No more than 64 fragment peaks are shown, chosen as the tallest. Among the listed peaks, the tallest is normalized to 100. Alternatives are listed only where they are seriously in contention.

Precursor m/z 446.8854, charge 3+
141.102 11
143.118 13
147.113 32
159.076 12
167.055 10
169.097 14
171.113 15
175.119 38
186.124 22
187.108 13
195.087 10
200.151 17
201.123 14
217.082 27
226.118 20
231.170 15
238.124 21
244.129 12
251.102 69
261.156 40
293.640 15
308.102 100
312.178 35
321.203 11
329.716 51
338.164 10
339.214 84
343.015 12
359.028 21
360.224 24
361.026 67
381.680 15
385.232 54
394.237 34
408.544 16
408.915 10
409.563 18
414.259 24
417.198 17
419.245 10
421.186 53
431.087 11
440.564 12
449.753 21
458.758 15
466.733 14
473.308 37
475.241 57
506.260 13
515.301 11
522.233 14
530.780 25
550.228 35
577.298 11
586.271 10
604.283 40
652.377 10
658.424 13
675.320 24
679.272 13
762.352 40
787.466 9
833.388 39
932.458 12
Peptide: DYKVASAEYHR - high, 99%
Modifications: none
Chemical formula: C59H87N17O19
Calculated monoisotopic mass: 1337.6364 Da
Mass error: -1.5 ppm
Matched intensity: 33%
Bond coverage: 10 of 10
Protein: Mortality factor 4-like protein 2 (MORF4L2, Q15014)
Location: 275-285
Measured neutral mass: 1337.634 Da
Residues the ladder does not order: none
Interpreted peaks:
ion	m/z
y1	175.119
y2	312.178
y3	475.241
y3^2	238.124
y4	604.283
y5	675.320
y5^2	338.164
y6	762.352
y6^2	381.680
y7	833.388
y7^2	417.198
y8	932.458
y8^2	466.733
y9^2	530.780
y10^3	408.544
b4	506.260
b5	577.298
y4-H2O	586.271
y4-H2O^2	293.640
a2	251.102

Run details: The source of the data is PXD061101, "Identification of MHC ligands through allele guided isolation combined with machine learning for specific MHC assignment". The sample was obtained from Homo sapiens. The sample: strain: LP-1; material: cell line MHC class I immunopeptides; extract: 20% acetonitrile C18 elution. Data were acquired on peptides that had not been treated with a protease. Recorded with HCD fragmentation (instrument: Q Exactive).